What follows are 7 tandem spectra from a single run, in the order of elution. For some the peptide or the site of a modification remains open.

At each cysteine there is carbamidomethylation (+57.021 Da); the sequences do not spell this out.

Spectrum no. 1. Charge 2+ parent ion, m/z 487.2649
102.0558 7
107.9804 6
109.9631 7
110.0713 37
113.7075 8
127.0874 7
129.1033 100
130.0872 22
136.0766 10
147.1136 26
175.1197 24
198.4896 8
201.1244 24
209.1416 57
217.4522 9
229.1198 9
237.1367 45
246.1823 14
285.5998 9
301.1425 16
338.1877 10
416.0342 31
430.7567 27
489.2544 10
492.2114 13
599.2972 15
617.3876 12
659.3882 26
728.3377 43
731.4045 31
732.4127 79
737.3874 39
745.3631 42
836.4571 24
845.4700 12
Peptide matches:
1) HVTFNQ[Deamidated]VK - probable, 95%
Elemental formula: C44H68N12O13
Calculated monoisotopic mass: 972.5029 Da
Source protein: Tryptophan--tRNA ligase, cytoplasmic (WARS1, P23381)
Residues: 257-264
Precursor neutral mass: 972.515 Da
Interpreted peaks:
102.0558 7 none
107.9804 6 none
109.9631 7 none
110.0713 37 Imm-H
113.7075 8 none
127.0874 7 none
129.1033 100 y1-H2O+
130.0872 22 y1-NH3+
136.0766 10 none
147.1136 26 y1+
175.1197 24 none
198.4896 8 none
201.1244 24 none
209.1416 57 a2+
217.4522 9 none
229.1198 9 none
237.1367 45 b2+
246.1823 14 y2+
285.5998 9 none
301.1425 16 none
338.1877 10 b3+
416.0342 31 none
430.7567 27 none
489.2544 10 none
492.2114 13 int. TFNQ[Deamidated]
599.2972 15 b5+
617.3876 12 none
659.3882 26 none
728.3377 43 b6+
731.4045 31 none
732.4127 79 none
737.3874 39 y6+
745.3631 42 none
836.4571 24 y7+
845.4700 12 none

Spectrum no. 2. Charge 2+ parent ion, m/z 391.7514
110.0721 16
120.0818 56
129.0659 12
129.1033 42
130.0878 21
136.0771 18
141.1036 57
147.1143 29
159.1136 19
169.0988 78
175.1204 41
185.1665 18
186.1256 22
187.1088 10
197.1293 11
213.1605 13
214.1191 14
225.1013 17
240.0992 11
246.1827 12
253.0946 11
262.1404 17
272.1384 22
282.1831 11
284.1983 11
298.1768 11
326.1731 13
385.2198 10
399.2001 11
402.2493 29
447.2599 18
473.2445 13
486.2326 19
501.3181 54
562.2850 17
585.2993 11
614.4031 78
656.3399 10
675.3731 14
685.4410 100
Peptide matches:
1) PAIVINR - confident, 99%
Elemental formula: C35H63N11O9
Calculated monoisotopic mass: 781.4810 Da
Source protein: Phosphopantothenate--cysteine ligase (PPCS, Q9HAB8)
Residues: 236-242
Precursor neutral mass: 781.488 Da
Interpreted peaks:
110.0721 16 none
120.0818 56 none
129.0659 12 none
129.1033 42 none
130.0878 21 none
136.0771 18 none
141.1036 57 a2+
147.1143 29 none
159.1136 19 none
169.0988 78 b2+
175.1204 41 y1+
185.1665 18 int. IV-CO
186.1256 22 none
187.1088 10 none
197.1293 11 none
213.1605 13 int. IV
214.1191 14 none
225.1013 17 none
240.0992 11 none
246.1827 12 none
253.0946 11 none
262.1404 17 none
272.1384 22 y2-NH3+
282.1831 11 b3+
284.1983 11 int. AIV
298.1768 11 none
326.1731 13 none
385.2198 10 y3-NH3+
399.2001 11 none
402.2493 29 y3+
447.2599 18 none
473.2445 13 none
486.2326 19 none
501.3181 54 y4+
562.2850 17 none
585.2993 11 none
614.4031 78 y5+
656.3399 10 none
675.3731 14 none
685.4410 100 y6+

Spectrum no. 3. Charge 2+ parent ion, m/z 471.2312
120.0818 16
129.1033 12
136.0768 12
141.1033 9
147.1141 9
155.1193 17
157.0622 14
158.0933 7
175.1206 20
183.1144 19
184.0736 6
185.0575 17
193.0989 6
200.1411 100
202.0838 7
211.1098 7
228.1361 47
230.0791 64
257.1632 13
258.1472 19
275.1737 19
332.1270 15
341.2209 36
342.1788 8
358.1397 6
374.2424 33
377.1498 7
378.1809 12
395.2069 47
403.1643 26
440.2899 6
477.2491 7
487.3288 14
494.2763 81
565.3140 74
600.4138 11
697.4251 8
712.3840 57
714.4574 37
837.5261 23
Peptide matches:
1) N[Deamidated]NFAVGYR - possible, 55%
2) NN[Deamidated]FAVGYR - possible, 45%
Positional isomers that this scan does not fully resolve.
Source protein: Non-selective voltage-gated ion channel VDAC2 (VDAC2, P45880)
Residues: 178-185
Precursor neutral mass: 940.448 Da
Interpreted peaks under the best match:
120.0818 16 Imm-F
129.1033 12 none
136.0768 12 Imm-Y
141.1033 9 none
147.1141 9 none
155.1193 17 none
157.0622 14 none
158.0933 7 y1-NH3+
175.1206 20 y1+
183.1144 19 none
184.0736 6 none
185.0575 17 none
193.0989 6 none
200.1411 100 none
202.0838 7 a2+
211.1098 7 none
228.1361 47 int. AVG
230.0791 64 b2+
257.1632 13 none
258.1472 19 none
275.1737 19 none
332.1270 15 none
341.2209 36 none
342.1788 8 none
358.1397 6 none
374.2424 33 none
377.1498 7 b3+
378.1809 12 y3-NH3+
395.2069 47 y3+
403.1643 26 none
440.2899 6 none
477.2491 7 y4-NH3+
487.3288 14 none
494.2763 81 y4+
565.3140 74 y5+
600.4138 11 none
697.4251 8 none
712.3840 57 y6+
714.4574 37 none
837.5261 23 none

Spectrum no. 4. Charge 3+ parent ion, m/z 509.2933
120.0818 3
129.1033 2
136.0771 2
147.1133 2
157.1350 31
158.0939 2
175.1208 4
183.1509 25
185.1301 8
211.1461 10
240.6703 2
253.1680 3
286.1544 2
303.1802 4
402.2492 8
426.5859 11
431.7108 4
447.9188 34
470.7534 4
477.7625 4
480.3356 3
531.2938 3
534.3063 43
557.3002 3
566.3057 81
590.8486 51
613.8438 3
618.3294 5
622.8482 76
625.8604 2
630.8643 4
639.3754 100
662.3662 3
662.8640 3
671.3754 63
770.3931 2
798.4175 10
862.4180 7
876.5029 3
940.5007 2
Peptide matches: no reliable match
Precursor neutral mass: 1524.858 Da

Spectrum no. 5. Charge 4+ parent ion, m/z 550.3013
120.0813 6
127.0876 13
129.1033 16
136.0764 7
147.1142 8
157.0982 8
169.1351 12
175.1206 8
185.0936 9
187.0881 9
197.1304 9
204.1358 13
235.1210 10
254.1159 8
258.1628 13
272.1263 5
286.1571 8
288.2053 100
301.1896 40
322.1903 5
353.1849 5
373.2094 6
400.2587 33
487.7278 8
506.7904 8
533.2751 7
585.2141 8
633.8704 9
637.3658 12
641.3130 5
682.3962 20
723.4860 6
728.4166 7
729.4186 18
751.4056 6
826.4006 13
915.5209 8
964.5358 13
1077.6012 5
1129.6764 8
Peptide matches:
1) LKPDEGGEVPVLNVSYKPQ[Deamidated]K - probable, 85%
Elemental formula: C99H160N24O32
Calculated monoisotopic mass: 2197.1630 Da
Source protein: ATP-binding cassette sub-family E member 1 (ABCE1, P61221)
Residues: 396-415
Precursor neutral mass: 2197.176 Da
Interpreted peaks:
120.0813 6 none
127.0876 13 none
129.1033 16 y1-H2O+
136.0764 7 Imm-Y
147.1142 8 y1+
157.0982 8 none
169.1351 12 none
175.1206 8 none
185.0936 9 none
187.0881 9 none
197.1304 9 none
204.1358 13 none
235.1210 10 none
254.1159 8 none
258.1628 13 none
272.1263 5 none
286.1571 8 none
288.2053 100 none
301.1896 40 none
322.1903 5 none
353.1849 5 none
373.2094 6 y3+
400.2587 33 none
487.7278 8 none
506.7904 8 none
533.2751 7 none
585.2141 8 none
633.8704 9 none
637.3658 12 y11++
641.3130 5 none
682.3962 20 none
723.4860 6 none
728.4166 7 none
729.4186 18 none
751.4056 6 y6+
826.4006 13 b8+
915.5209 8 none
964.5358 13 none
1077.6012 5 y9+
1129.6764 8 none

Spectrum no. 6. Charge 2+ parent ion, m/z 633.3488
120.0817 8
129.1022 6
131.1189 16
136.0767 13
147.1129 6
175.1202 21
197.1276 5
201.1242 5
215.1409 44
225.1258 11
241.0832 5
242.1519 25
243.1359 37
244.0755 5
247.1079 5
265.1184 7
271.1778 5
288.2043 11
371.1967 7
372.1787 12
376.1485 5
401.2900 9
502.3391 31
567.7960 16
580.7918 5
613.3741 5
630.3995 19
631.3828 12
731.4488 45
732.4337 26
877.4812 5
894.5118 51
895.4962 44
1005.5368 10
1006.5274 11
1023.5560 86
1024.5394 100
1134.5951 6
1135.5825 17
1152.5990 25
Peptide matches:
1) LQ[Deamidated]EYTQTILR - likely, 70%
2) LQEYTQ[Deamidated]TILR - unlikely, 20%
3) LQEYTQTILR at M+1 - unlikely, 5%
Source protein: Calretinin (CALB2, P22676)
Residues: 152-161
Precursor neutral mass: 1264.683 Da
Interpreted peaks under the best match:
120.0817 8 none
129.1022 6 none
131.1189 16 none
136.0767 13 Imm-Y
147.1129 6 none
175.1202 21 y1+
197.1276 5 none
201.1242 5 none
215.1409 44 a2+
225.1258 11 b2-H2O+
241.0832 5 none
242.1519 25 none
243.1359 37 b2+
244.0755 5 none
247.1079 5 int. YT-H2O
265.1184 7 int. YT
271.1778 5 y2-NH3+
288.2043 11 y2+
371.1967 7 none
372.1787 12 b3+
376.1485 5 none
401.2900 9 y3+
502.3391 31 y4+
567.7960 16 y9-H2O++
580.7918 5 none
613.3741 5 y5-NH3+
630.3995 19 y5+
631.3828 12 none
731.4488 45 y6+
732.4337 26 none
877.4812 5 y7-NH3+
894.5118 51 y7+
895.4962 44 none
1005.5368 10 y8-H2O+
1006.5274 11 y8-NH3+
1023.5560 86 y8+
1024.5394 100 none
1134.5951 6 y9-H2O+
1135.5825 17 y9-NH3+
1152.5990 25 y9+

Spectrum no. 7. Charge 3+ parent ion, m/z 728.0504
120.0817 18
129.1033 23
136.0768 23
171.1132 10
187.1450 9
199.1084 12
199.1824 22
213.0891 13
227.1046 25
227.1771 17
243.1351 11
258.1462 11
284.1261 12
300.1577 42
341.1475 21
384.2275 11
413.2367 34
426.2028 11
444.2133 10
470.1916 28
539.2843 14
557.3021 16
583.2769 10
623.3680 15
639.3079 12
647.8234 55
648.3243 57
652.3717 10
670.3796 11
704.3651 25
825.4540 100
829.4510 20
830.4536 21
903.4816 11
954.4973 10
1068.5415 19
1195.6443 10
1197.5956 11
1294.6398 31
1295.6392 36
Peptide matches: no reliable match
Precursor neutral mass: 2181.129 Da

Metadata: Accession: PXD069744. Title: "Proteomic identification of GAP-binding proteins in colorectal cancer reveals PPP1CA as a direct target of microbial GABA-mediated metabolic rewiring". Species sampled: Homo sapiens. The sample: strain: RKO; material: cell lysate; health: colorectal cancer; treatment: glyceraldehyde 3-phosphate. The proteins had been digested by trypsin. Instrument: Orbitrap Fusion Lumos (fragmentation by HCD).